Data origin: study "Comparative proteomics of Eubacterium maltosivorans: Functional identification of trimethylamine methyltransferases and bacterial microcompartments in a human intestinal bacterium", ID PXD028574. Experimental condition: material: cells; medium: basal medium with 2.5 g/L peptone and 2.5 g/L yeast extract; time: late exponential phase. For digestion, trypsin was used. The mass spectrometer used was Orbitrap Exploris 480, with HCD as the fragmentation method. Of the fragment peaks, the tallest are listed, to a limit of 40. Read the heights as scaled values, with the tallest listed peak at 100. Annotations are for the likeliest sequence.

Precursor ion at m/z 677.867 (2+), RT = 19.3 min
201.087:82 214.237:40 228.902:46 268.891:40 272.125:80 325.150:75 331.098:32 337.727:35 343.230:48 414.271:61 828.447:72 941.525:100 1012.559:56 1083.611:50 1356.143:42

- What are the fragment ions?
  y3+ 343.230
y4+ 414.271
y8+ 828.447
y9+ 941.525
y10+ 1012.559
y11+ 1083.611
b2+ 201.087
b3+ 272.125
b4-H2O+ 325.150

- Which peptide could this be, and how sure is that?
  EAAAALDEAVAPVK - 99%

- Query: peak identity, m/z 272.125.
  The peak at m/z 272.125 belongs to b3+, i.e. the first 3 residues (EAA), charge 1+.

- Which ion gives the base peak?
  For m/z 941.525, the assignment is y9+: the last 9 residues (LDEAVAPVK), charge 1+.